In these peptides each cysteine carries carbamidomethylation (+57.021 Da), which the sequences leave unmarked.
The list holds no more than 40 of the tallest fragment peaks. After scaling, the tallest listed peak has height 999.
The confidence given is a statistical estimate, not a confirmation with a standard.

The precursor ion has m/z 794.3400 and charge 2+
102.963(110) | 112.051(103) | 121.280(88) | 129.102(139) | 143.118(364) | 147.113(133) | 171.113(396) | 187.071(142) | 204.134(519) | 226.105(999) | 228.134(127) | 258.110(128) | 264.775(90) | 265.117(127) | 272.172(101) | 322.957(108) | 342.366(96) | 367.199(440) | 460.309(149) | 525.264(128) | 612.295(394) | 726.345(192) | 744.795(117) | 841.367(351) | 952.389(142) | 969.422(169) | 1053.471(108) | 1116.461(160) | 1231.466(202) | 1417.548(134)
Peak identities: 129.102 = y1-18, 143.118 = a2, 147.113 = y1, 171.113 = b2, 187.071 = GE internal, 204.134 = y2, 228.134 = b3, 258.110 = AGE internal, 265.117 = TY internal, 367.199 = y3, 525.264 = y5, 612.295 = y6, 726.345 = y7, 744.795 = y14^2, 841.367 = y8, 952.389 = y9-17, 969.422 = y9, 1116.461 = y10, 1417.548 = y13
Best match: VAGEDM[Oxidation]QDNSGTYGK
Reliability: 90%
PTMs: oxidation on M6; Chemical formula: C63H98N18O28S; Monoisotopic mass: 1586.6519 Da; Error: +8.5 ppm; Intensity explained: 67%; Observed mass: 1586.665 Da; Stretches of unproven order: E4-D5, G11-T12

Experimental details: organism=Homo sapiens. The sample: extract: multidrug inhibitor bead kinase enrichment; method: 2 m monolithic silica-C18 column, Q Exactive. MS2 fragmentation method: HCD.